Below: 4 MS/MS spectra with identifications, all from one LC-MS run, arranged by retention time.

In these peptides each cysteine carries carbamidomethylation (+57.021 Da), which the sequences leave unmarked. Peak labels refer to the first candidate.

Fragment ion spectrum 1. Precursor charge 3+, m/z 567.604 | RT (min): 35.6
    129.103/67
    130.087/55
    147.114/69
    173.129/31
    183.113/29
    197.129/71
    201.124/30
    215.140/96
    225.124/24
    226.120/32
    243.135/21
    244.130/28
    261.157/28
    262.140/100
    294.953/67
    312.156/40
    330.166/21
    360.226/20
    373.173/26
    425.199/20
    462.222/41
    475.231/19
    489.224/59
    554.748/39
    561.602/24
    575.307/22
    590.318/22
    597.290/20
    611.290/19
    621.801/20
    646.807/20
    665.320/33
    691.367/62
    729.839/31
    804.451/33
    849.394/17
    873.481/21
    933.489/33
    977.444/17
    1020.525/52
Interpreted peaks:
147.114,y1 +K
262.140,y2 +D
462.222,y4 +AE
575.307,y5 +I
621.801,y10++
665.320,y11++ +S
729.839,y12++ +E
243.135,b2 +EL
129.103,y1-H2O
130.087,y1-NH3
244.130,y2-H2O
373.173,y3-H2O
225.124,b2-H2O
849.394,b7-H2O
425.199,b7-H2O++
977.444,b8-H2O
489.224,b8-H2O++
554.748,b9-H2O++
611.290,b10-H2O++
646.807,b11-H2O++
215.140,a2
561.602,precursor-H2O+++
312.156,internal LES-H2O
330.166,internal LES
Leading candidate: ELESHRDQMIAEDK
Posterior probability: 0.99

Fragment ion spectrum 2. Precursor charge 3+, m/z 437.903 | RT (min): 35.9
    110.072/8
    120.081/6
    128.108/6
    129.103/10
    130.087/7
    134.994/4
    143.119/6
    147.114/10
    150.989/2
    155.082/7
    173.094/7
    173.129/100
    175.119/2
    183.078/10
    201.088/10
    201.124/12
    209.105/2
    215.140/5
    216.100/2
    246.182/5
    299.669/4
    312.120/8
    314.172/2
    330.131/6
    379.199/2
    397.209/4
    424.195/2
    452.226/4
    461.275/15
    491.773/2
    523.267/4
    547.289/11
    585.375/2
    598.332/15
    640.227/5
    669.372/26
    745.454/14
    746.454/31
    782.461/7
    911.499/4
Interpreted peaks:
147.114,y1 +K
246.182,y2 +V
461.275,y4 +SQ
598.332,y5 +H
299.669,y5++
669.372,y6 +A
782.461,y7 +I
911.499,y8 +E
491.773,y9++ +A
201.124,b2 +SL
129.103,y1-H2O
130.087,y1-NH3
547.289,y10-H2O++
173.129,a2
173.094,internal EA-CO
183.078,internal EA-H2O
201.088,internal EA
209.105,internal AH
216.100,internal SQ
312.120,internal EAE-H2O
314.172,internal LEA
330.131,internal EAE
424.195,internal AHSQ
452.226,internal HSQV
110.072,Imm-H
Leading candidate: SLEAEIAHSQVK
Posterior probability: 0.99

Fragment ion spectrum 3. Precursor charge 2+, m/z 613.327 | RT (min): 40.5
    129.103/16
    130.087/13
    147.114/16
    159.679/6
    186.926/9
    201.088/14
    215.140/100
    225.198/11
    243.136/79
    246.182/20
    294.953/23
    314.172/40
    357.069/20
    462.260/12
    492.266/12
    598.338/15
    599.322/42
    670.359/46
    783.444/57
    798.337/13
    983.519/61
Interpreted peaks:
147.114,y1 +K
246.182,y2 +V
462.260,y4 +SQ(deam)
599.322,y5 +H
670.359,y6 +A
783.444,y7 +I
983.519,y9 +AE
492.266,y9++
243.136,b2 +LE
314.172,b3 +A
129.103,y1-H2O
130.087,y1-NH3
215.140,a2
201.088,internal EA
Leading candidate: LEAEIAHSQ(deam)VK
Posterior probability: 0.99

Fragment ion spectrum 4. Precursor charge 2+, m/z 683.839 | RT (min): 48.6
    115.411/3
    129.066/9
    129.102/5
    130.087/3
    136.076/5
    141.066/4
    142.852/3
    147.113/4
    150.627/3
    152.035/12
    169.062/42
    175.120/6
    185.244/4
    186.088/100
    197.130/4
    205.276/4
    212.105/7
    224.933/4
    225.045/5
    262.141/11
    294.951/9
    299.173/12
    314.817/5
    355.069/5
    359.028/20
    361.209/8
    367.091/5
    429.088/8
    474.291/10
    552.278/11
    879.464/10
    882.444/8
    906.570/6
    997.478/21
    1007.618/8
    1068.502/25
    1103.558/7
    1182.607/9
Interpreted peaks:
147.113,y1 +K
262.141,y2 +D
361.209,y3 +V
474.291,y4 +L
882.444,y7 +YNM
997.478,y8 +D
1068.502,y9 +A
186.088,b2 +GQ
299.173,b3 +L
129.102,y1-H2O
130.087,y1-NH3
169.062,b2-NH3
136.076,Imm-Y
Leading candidate: GQLADYNMLVDK
Posterior probability: 0.99

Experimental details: This sample is of Homo sapiens origin. Dissociation method: HCD.